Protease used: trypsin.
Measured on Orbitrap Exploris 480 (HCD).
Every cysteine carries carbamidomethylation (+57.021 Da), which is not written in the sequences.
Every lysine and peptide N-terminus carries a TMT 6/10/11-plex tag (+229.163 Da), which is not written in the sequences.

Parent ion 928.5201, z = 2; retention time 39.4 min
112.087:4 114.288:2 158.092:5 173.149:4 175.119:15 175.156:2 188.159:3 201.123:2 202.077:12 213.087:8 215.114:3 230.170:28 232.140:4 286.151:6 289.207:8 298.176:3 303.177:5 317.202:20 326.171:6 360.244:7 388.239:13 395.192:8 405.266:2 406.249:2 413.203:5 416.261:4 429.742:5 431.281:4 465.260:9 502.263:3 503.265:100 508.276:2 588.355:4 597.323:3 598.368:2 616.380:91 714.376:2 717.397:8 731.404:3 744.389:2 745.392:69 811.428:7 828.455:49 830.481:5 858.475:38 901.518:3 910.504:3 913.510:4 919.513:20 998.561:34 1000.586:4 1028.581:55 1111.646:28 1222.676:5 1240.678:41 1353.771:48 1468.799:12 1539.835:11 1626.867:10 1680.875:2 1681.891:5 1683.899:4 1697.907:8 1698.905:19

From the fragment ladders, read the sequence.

The precursor at m/z 928.5201 with charge 2+ has a neutral mass of 1855.026 Da.

y series, read from the C-terminus, starting from water plus a proton (19.018):
y1 175.119: +156.101 = R
y2 232.140: +57.021 = G
y3 303.177: +71.037 = A
y4 416.261: +113.084 = L/I
y6 616.380: +200.119 = possibly L/I + S, or T + V (order not shown)
y7 731.404: +115.024 = D
y8 828.455: +97.051 = P
y10 998.561: +170.106 = possibly A + V, or G + L/I (order not shown)
y11 1111.646: +113.085 = L/I
y ion 1468.799: +357.153 = a gap that this step does not resolve
y ion 1539.835: +71.036 = A
Difference between MH+ and the last y ion: 316.20 = S with the terminal +229.16

The b series goes from the N-terminus, and its starting value is a proton (1.007):
b1 317.202: +316.195 = S with the terminal +229.16
b2 388.239: +71.037 = A
b3 503.265: +115.026 = D
b5 745.392: +242.127 = possibly E + L/I (order not shown)
b6 858.475: +113.083 = L/I
b8 1028.581: +170.106 = possibly A + V, or G + L/I (order not shown)

That gives SAD<gap 242.127>L<gap 170.106>PD<gap 200.119>LAGR; these steps do not settle the rest. L stands for leucine or isoleucine, which have the same mass.

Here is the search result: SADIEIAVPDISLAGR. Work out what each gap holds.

The gap of 242.127 is IE, calculated 242.127.
The gap of 170.106 is AV, calculated 170.106.
The gap of 200.119 is IS, calculated 200.116.
The peptide's calculated mass is 1855.025 Da.

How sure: 99%
Peaks accounted for:
- 112.087: Imm-R-NH3
- 158.092: y1-NH3
- 175.119: y1
- 201.123: internal IS
- 213.087: internal PD
- 215.114: y2-NH3
- 230.170: intact tag
- 232.140: y2
- 286.151: y3-NH3
- 289.207: a1
- 303.177: y3
- 317.202: b1
- 326.171: internal PDI
- 360.244: a2
- 388.239: b2
- 413.203: internal PDIS
- 416.261: y4
- 503.265: b3
- 597.323: internal PDISLA
- 598.368: y6-H2O
- 616.380: y6
- 714.376: y7-NH3
- 717.397: a5
- 731.404: y7
- 745.392: b5
- 811.428: y8-NH3
- 828.455: y8
- 830.481: a6
- 858.475: b6
- 910.504: y9-NH3
- 919.513: prec-H2O++
- 998.561: y10
- 1000.586: a8
- 1028.581: b8
- 1111.646: y11
- 1222.676: y12-H2O
- 1468.799: y14
- 1539.835: y15